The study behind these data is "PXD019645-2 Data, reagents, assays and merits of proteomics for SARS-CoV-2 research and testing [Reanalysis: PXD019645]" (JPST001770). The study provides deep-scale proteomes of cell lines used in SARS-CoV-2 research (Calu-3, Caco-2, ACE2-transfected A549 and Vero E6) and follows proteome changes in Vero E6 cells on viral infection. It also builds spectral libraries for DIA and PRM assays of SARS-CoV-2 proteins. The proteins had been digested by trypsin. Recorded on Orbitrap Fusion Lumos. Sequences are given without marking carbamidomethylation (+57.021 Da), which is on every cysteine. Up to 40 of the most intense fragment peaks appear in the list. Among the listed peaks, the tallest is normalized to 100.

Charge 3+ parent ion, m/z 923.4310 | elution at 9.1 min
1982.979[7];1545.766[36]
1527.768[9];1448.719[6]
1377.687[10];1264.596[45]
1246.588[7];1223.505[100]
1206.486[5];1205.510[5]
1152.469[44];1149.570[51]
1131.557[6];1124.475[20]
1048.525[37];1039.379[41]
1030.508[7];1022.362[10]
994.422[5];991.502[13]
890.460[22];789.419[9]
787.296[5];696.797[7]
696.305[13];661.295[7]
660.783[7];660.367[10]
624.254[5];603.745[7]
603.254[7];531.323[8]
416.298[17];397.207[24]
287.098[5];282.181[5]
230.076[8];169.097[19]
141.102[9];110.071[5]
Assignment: DNGEFSHHDLAPALDTGTTEEDRLK
Match confidence: 0.99
PTMs: none; Calculated mass: 2767.2685 Da; Bonds covered: 16 of 24; Observed mass: 2767.271 Da; Order not fixed by the main ion series: D1-N2, E4-H7, H8-D9, T19-E20, R23-K25
Fragment annotation:
* 1223.505 = b11
* 1149.570 = y10
* 1264.596 = y11
* 1152.469 = b10
* 1039.379 = b9
* 1048.525 = y9
* 1545.766 = y14
* 397.207 = int. DLAP
* 890.460 = y7
* 1124.475 = a10
* 169.097 = int. AP
* 416.298 = y3
* 696.305 = b13++
* 991.502 = y8
* 1377.687 = y12
* 1022.362 = b9-NH3
* 660.367 = y5
* 1527.768 = y14-H2O
* 141.102 = int. AP-CO
* 531.323 = y4
* 230.076 = b2
* 660.783 = b12++
* 1246.588 = y11-H2O
* 603.745 = b11-NH3++
* 1030.508 = y9-H2O
* 603.254 = b11-H2O++
* 1131.557 = y10-H2O
* 1448.719 = y13
* 1206.486 = b11-NH3
* 282.181 = int. LAP
* 110.071 = H immonium
* 287.098 = b3
* 787.296 = b7